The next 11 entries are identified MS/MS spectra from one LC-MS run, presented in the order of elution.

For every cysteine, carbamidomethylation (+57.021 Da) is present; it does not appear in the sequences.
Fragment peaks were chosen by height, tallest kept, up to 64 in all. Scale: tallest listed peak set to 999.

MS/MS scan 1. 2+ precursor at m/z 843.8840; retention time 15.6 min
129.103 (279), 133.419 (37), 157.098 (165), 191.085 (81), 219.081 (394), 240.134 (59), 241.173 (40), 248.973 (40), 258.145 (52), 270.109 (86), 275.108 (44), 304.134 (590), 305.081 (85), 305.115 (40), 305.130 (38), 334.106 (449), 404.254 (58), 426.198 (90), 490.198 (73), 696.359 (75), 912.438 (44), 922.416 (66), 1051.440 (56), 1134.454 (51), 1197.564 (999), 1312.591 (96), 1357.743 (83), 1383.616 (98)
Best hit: GVM[+15.9949]ADPSTSEYEKEK [secure, 99%]
Monoisotopic mass: 1685.7454 Da; Cleavages seen: 7 of 14; Residues whose order the peaks leave open: G1-V2, P6-T8, S9-E10, Y11-E12, K13-K15
Marked peaks:
- y10, 1197.564
- b3, 304.134
- internal-M[+15.9949]AD, 334.106
- internal-M[+15.9949]A, 219.081
- a2, 129.103
- b2, 157.098
- y12, 1383.616
- y11, 1312.591
- b5-CH4SO, 426.198
- internal-M[+15.9949]A-CO, 191.085
- y5, 696.359
- b5, 490.198
- b3-CH4SO, 240.134
- y3, 404.254
- y2-H2O, 258.145
- y7, 912.438

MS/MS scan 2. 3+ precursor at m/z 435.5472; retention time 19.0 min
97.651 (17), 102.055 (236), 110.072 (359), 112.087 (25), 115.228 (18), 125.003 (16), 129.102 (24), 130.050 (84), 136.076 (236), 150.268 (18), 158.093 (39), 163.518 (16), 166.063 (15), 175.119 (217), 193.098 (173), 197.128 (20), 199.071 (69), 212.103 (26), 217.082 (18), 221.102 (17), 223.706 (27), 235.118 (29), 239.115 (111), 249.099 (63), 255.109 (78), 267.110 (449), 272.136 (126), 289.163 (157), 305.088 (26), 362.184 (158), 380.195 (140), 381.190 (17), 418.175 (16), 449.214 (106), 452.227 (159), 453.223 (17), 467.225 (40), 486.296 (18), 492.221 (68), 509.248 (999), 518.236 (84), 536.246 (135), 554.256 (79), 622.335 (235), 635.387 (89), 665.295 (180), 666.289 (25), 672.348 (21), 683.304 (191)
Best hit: HELSSELGYNR [secure, 99%]
Monoisotopic mass: 1303.6157 Da; Cleavages seen: 9 of 10; Residues whose order the peaks leave open: H1-E2
Marked peaks:
- y4, 509.248
- b2, 267.110
- imm. H, 110.072
- imm. E, 102.055
- imm. Y, 136.076
- y5, 622.335
- y1, 175.119
- b6, 683.304
- b6-H2O, 665.295
- y3, 452.227
- b3-H2O, 362.184
- y2, 289.163
- b3, 380.195
- b5-H2O, 536.246
- y2-NH3, 272.136
- a2, 239.115
- b4-H2O, 449.214
- b5, 554.256
- internal-SE-H2O, 199.071
- y4-NH3, 492.221
- b2-H2O, 249.099
- b4, 467.225
- y1-NH3, 158.093
- imm. R-NH3, 112.087
- internal-SE, 217.082

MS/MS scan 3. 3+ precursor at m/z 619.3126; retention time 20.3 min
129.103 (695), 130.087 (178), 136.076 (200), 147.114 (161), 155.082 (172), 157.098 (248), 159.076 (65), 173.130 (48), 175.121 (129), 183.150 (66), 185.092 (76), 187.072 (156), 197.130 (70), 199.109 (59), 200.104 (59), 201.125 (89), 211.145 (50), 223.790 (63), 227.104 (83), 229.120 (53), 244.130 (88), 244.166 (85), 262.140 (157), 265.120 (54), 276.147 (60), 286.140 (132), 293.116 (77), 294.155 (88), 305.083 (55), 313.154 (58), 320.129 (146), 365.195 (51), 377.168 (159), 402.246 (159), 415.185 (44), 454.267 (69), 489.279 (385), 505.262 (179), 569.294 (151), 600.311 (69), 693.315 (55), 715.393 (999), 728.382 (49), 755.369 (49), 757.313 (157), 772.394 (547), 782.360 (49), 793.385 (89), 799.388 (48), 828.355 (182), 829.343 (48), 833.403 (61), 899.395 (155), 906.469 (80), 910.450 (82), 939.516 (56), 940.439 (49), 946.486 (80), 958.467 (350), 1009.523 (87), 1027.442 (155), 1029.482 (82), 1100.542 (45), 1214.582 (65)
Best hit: VGELDKNAAGEGPESINR [secure, 99%]
Monoisotopic mass: 1854.9072 Da; Cleavages seen: 10 of 17; Residues whose order the peaks leave open: V1-G2, L4-K6, G10-E11, G12-E14, I16-N17
Marked peaks:
- a2, 129.103
- y7, 772.394
- y4, 489.279
- y9, 958.467
- b2, 157.098
- y3, 402.246
- b3, 286.140
- y1, 175.121
- y10, 1029.482
- y5-H2O, 600.311
- y12, 1214.582
- internal-AAG, 200.104
- y9-H2O, 940.439
- y7-NH3, 755.369
- y11, 1100.542
- internal-GELD, 415.185
Another precursor seems to contribute: GVHAM[+15.9949]GGMAAQIPIKDDK (3+, m/z 618.98): y1 147.114, y2 262.140, b3 294.155, b4 365.195, y3 377.168, y4 505.262, b8 757.313, b9 828.355, b10 899.395, b11 1027.442

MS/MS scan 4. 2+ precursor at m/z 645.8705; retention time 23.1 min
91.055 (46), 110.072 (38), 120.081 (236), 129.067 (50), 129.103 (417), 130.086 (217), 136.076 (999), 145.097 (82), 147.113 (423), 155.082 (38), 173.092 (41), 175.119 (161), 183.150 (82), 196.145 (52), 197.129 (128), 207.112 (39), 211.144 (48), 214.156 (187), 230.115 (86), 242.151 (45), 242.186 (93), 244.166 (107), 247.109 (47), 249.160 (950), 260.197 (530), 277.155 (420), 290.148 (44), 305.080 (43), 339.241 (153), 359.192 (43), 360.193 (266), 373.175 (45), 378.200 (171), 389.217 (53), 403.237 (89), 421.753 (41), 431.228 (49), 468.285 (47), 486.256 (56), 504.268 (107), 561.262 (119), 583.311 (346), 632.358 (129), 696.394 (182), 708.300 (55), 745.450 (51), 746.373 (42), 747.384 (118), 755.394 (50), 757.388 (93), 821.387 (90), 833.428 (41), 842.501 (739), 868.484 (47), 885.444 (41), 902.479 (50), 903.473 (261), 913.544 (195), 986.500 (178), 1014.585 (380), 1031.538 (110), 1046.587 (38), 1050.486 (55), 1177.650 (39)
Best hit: LYTAPLKEDIK [secure, 99%]
Monoisotopic mass: 1289.7231 Da; Cleavages seen: 9 of 10; Residues whose order the peaks leave open: E8-D9
Marked peaks:
- imm. Y, 136.076
- a2, 249.160
- y7, 842.501
- y2, 260.197
- y1, 147.113
- b2, 277.155
- y1-H2O, 129.103
- y9, 1014.585
- internal-PLKED, 583.311
- b3-H2O, 360.193
- y1-NH3, 130.086
- y8, 913.544
- internal-PLKEDI, 696.394
- b3, 378.200
- internal-PLK, 339.241
- y5, 632.358
- b9, 1031.538
- y4, 504.268
- y2-H2O, 242.186
- internal-PL-CO, 183.150
- internal-TA-CO, 145.097
- y4-H2O, 486.256
- y6, 745.450
- b4-H2O, 431.228
- internal-PL, 211.144
- internal-PLKE, 468.285
- internal-KED, 373.175
- y7^2, 421.753
- internal-TA, 173.092
- y10, 1177.650
- internal-TA-H2O, 155.082
Another precursor seems to contribute: QITQLM[+15.9949]GDVDR (2+, m/z 646.32): y1 175.119, b2 242.151, y2 290.148, y3 389.217, y5 561.262, y6 708.300, y7 821.387, y9 1050.486

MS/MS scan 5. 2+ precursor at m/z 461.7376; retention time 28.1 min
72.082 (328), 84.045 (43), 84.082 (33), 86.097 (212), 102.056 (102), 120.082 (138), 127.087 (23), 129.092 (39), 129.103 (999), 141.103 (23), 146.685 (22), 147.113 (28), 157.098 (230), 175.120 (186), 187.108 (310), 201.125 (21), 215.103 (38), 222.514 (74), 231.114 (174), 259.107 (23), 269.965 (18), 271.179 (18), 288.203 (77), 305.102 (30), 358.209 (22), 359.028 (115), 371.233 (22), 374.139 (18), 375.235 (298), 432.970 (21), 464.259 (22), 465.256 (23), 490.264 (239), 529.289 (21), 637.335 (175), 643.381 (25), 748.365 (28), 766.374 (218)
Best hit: GVEFDSLR [secure, 99%]
Monoisotopic mass: 921.4556 Da; Cleavages seen: 6 of 7; Residues whose order the peaks leave open: G1-V2
Marked peaks:
- a2, 129.103
- imm. V, 72.082
- y3, 375.235
- y4, 490.264
- b2, 157.098
- y6, 766.374
- imm. L/I, 86.097
- y1, 175.120
- y5, 637.335
- imm. F, 120.082
- imm. E, 102.056
- y2, 288.203
- imm. E-H2O, 84.045
- b7, 748.365
- y3-NH3, 358.209
- internal-SL, 201.125
- y2-NH3, 271.179

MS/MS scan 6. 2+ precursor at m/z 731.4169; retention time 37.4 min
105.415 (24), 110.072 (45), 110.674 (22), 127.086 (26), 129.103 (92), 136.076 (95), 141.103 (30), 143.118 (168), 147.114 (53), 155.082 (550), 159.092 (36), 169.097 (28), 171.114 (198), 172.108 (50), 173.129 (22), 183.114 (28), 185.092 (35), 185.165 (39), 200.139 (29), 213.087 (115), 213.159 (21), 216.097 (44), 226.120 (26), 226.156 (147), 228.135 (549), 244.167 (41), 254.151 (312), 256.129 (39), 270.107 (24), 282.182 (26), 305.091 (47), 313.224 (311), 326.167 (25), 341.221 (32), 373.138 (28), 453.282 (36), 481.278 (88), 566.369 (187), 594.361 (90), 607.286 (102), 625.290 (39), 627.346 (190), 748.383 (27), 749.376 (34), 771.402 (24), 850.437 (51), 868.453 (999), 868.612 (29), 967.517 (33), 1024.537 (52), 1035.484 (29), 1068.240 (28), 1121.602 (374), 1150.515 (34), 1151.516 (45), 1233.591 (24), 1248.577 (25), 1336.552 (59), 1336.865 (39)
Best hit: LGGLPGVPGSPAGGTPK [probable, 90%]
Monoisotopic mass: 1460.7987 Da; Cleavages seen: 10 of 16; Residues whose order the peaks leave open: L1-G2, G9-S10, P11-T15
Marked peaks:
- y10, 868.453
- internal-PG, 155.082
- b3, 228.135
- y13, 1121.602
- internal-PGV, 254.151
- a4, 313.224
- b2, 171.114
- y7, 627.346
- a7, 566.369
- a2, 143.118
- y2-H2O, 226.156
- y1-H2O, 129.103
- b7, 594.361
- y1, 147.114
- y12, 1024.537
- y10-H2O, 850.437
- internal-GGT, 216.097
- y2, 244.167
- internal-SPA, 256.129
- internal-SP, 185.092
- y11, 967.517
- b4, 341.221
- internal-PA-CO, 141.103
- a3, 200.139
- internal-PA, 169.097
- internal-PG-CO, 127.086
- internal-PAG, 226.120
- y9, 771.402

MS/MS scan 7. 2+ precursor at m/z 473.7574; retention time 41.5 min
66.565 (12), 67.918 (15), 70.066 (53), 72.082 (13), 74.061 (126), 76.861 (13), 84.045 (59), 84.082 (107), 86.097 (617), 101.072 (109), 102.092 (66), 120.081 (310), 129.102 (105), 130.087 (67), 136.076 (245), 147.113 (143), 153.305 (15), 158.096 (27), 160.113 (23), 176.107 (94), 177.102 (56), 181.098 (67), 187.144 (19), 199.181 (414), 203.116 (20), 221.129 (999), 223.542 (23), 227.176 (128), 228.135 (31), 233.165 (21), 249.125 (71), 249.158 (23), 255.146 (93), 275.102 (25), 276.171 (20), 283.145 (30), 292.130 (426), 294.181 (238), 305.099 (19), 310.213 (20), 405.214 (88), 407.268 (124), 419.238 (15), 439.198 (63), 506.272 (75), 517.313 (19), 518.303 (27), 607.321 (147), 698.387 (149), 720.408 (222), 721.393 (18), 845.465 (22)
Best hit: TFYQIFK [secure, 99%]
Monoisotopic mass: 945.4960 Da; Cleavages seen: 5 of 6; Residues whose order the peaks leave open: Y3-Q4
Marked peaks:
- a2, 221.129
- imm. L/I, 86.097
- internal-YQ, 292.130
- imm. F, 120.081
- imm. Y, 136.076
- y2, 294.181
- y5, 698.387
- y1, 147.113
- a1, 74.061
- y3, 407.268
- imm. Q, 101.072
- imm. K-NH3, 84.082
- y1-H2O, 129.102
- internal-YQI, 405.214
- b2, 249.125
- y1-NH3, 130.087
- internal-FYQ, 439.198
- imm. Q-NH3, 84.045
- y4-NH3, 518.303
- y6, 845.465
- y2-H2O, 276.171
- y4-H2O, 517.313
Another precursor seems to contribute: LIITSFPR (2+, m/z 473.79): b2 227.176, y3 419.238, y4 506.272, y5 607.321, y6 720.408

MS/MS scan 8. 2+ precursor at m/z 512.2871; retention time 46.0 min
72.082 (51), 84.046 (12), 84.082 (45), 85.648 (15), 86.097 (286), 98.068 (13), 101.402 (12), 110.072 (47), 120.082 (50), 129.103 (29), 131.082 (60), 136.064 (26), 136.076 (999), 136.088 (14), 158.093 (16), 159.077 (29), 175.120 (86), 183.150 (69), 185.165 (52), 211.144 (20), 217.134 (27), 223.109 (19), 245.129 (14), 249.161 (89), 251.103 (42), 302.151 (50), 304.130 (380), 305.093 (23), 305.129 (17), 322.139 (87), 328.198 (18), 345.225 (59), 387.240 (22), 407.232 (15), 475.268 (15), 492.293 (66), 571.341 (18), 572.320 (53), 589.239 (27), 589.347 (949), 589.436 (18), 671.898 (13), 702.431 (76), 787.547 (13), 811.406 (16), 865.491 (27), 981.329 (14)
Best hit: ASYIPFGIR [secure, 99%]
Monoisotopic mass: 1022.5549 Da; Cleavages seen: 6 of 8; Residues whose order the peaks leave open: A1-S2, G7-I8
Marked peaks:
- imm. Y, 136.076
- y5, 589.347
- b3-H2O, 304.130
- imm. L/I, 86.097
- b3, 322.139
- y1, 175.120
- y6, 702.431
- internal-IP-CO, 183.150
- y4, 492.293
- a2, 131.082
- y3, 345.225
- y5-NH3, 572.320
- imm. F, 120.082
- internal-PFG, 302.151
- internal-SY, 251.103
- b2, 159.077
- internal-PF-CO, 217.134
- y7, 865.491
- internal-IP, 211.144
- internal-SY-CO, 223.109
- y3-NH3, 328.198
- y1-NH3, 158.093
- y4-NH3, 475.268
- internal-PF, 245.129

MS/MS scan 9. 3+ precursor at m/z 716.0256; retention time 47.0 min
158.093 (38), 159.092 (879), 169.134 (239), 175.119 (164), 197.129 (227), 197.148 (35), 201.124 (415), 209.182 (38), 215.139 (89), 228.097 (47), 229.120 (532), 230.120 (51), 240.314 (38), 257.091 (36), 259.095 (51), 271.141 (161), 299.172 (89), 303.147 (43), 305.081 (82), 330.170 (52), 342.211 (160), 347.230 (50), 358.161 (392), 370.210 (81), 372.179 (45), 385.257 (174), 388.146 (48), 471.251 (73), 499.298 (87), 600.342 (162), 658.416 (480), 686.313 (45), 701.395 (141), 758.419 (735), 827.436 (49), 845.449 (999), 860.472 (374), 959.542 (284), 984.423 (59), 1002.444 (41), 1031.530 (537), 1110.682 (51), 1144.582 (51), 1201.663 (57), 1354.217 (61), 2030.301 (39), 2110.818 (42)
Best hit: AAAGVSGGDASASLWSGTTNPIR [secure, 99%]
Monoisotopic mass: 2145.0451 Da; Cleavages seen: 12 of 22; Residues whose order the peaks leave open: A1-G4, S6-D9, A10-S13, P21-I22
Marked peaks:
- y8, 845.449
- imm. W, 159.092
- y7, 758.419
- y9, 1031.530
- internal-SL, 201.124
- y3, 385.257
- y1, 175.119
- y5, 600.342
- b4, 271.141
- y6, 701.395
- internal-AAGV, 299.172
- y4, 499.298
- b5, 370.210
- y8-H2O, 827.436
- b9, 686.313
- b13, 1002.444
- y1-NH3, 158.093

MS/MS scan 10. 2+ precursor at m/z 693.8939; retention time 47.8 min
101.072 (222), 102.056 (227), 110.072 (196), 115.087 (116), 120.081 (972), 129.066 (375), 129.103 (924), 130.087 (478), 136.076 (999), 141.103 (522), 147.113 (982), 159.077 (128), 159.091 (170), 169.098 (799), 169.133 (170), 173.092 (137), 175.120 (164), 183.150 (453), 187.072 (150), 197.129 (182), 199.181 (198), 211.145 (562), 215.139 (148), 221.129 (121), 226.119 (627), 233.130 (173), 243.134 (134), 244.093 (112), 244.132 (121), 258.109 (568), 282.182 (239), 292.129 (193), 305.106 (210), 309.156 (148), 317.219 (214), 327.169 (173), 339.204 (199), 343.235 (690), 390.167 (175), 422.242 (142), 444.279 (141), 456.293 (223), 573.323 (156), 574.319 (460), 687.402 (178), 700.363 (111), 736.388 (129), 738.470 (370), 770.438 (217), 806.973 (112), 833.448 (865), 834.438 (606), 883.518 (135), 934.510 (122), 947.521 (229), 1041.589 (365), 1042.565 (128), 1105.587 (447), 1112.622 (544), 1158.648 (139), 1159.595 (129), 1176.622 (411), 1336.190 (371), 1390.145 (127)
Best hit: LPAGTLM[+15.9949]LGAEGIK [secure, 99%]
Monoisotopic mass: 1385.7588 Da; Cleavages seen: 9 of 13; Residues whose order the peaks leave open: L1-P2, G9-E11, G12-I13
Marked peaks:
- y1, 147.113
- y1-H2O, 129.103
- internal-PAG, 226.119
- y8, 834.438
- b2, 211.145
- y1-NH3, 130.087
- y6, 574.319
- a2, 183.150
- y11, 1105.587
- y12, 1176.622
- y11-CH4SO, 1041.589
- b3, 282.182
- y9, 947.521
- imm. E, 102.056
- y8-CH4SO, 770.438
- y3, 317.219
- b4, 339.204
- y7, 687.402
- internal-PAGT, 327.169
- b5-H2O, 422.242
- y12-NH3, 1159.595
- b7, 700.363
Another precursor seems to contribute: AGEIENFTGVNDPYETPVK (3+, m/z 694.00): b2 129.066, b3 258.109, y3 343.235, y4 444.279, y5 573.323, y6 736.388

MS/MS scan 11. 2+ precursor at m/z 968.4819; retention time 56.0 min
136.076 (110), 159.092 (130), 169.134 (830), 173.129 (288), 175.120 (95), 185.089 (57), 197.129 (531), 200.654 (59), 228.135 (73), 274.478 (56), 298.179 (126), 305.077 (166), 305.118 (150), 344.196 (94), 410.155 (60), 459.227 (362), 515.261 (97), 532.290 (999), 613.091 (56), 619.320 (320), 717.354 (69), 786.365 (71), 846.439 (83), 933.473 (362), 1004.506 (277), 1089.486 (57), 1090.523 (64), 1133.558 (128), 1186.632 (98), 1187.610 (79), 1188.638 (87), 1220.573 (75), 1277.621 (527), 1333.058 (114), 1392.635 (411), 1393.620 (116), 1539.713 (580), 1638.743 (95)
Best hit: SLPVFDGSEASNLSPPYR [secure, 99%]
Monoisotopic mass: 1934.9374 Da; Cleavages seen: 12 of 17; Residues whose order the peaks leave open: S1-P3, N12-L13, P15-Y17
Marked peaks:
- y4, 532.290
- internal-PV-CO, 169.134
- y14, 1539.713
- internal-PV, 197.129
- y12, 1277.621
- y13, 1392.635
- y8, 933.473
- internal-PVFD, 459.227
- y5, 619.320
- a2, 173.129
- y9, 1004.506
- y10, 1133.558
- b3, 298.179
- imm. Y, 136.076
- y4-NH3, 515.261
- y15, 1638.743
- y1, 175.120
- internal-PVF, 344.196
- y7, 846.439
- y11, 1220.573
- internal-NL, 228.135
- b11, 1090.523

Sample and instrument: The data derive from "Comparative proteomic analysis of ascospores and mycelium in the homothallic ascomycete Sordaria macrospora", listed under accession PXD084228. The sample was sourced from Sordaria macrospora. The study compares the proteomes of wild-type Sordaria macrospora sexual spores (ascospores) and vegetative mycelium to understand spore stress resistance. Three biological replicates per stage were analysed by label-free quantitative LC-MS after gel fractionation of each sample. Experimental condition: genotype: wild type; medium: SWG medium. Enzymatic digestion was performed using trypsin. Tandem mass spectra were obtained on Q Exactive HF by means of HCD fragmentation.